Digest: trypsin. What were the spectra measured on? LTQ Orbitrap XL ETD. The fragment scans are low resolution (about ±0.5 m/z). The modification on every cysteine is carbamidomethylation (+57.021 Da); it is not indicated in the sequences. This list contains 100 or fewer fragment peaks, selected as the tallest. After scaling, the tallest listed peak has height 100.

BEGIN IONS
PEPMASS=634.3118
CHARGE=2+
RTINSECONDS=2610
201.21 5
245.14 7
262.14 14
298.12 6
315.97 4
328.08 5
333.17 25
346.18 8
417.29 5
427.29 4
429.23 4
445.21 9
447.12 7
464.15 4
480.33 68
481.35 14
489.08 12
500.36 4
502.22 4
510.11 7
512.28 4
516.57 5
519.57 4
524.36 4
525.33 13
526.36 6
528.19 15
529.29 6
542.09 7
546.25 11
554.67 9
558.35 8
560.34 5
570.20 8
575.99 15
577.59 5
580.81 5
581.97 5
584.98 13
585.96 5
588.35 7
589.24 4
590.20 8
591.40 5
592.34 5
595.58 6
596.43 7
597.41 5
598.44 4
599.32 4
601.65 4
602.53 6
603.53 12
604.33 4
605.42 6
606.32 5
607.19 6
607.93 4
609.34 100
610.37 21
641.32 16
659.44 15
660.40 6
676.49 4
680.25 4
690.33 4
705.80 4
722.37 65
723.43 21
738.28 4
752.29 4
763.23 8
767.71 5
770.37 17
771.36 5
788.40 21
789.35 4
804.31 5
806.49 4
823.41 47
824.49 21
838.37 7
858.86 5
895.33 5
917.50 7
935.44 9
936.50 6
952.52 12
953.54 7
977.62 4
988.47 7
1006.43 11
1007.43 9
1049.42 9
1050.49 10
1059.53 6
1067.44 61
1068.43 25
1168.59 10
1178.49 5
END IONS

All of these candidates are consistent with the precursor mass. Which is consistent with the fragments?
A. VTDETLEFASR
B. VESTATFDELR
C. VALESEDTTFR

It is A, VTDETLEFASR. Matches (b and y ions) = 18 for A, 6 for B and 4 for C.

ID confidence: 99%
Matched peaks: [(609.34, "y5+"), (480.33, "y4+"), (722.37, "y6+"), (1067.44, "y9+"), (823.41, "y7+"), (333.17, "y3+"), (1068.43, "y9+ iso1"), (788.40, "b7+"), (824.49, "y7+ iso1"), (610.37, "y5+ iso1"), (723.43, "y6+ iso1"), (770.37, "b7-H2O+"), (641.32, "b6-H2O+"), (528.19, "b5-H2O+"), (659.44, "b6+"), (481.35, "y4+ iso1"), (262.14, "y2+"), (525.33, "y9-H2O++"), (584.98, "y10++"), (952.52, "y8+"), (1006.43, "b9+"), (546.25, "b5+"), (1168.59, "y10+"), (1050.49, "y9-NH3+"), (1049.42, "y9-H2O+"), (445.21, "b4+"), (935.44, "b8+"), (1007.43, "b9+ iso1"), (917.50, "b8-H2O+"), (988.47, "b9-H2O+"), (245.14, "y2-NH3+"), (953.54, "y8+ iso1"), (660.40, "b6+ iso1"), (529.29, "b5-H2O+ iso1"), (298.12, "b3-H2O+"), (936.50, "b8+ iso1"), (417.29, "a4+"), (771.36, "b7-H2O+ iso1"), (201.21, "b2+"), (806.49, "y7-NH3+"), (789.35, "b7+ iso1")]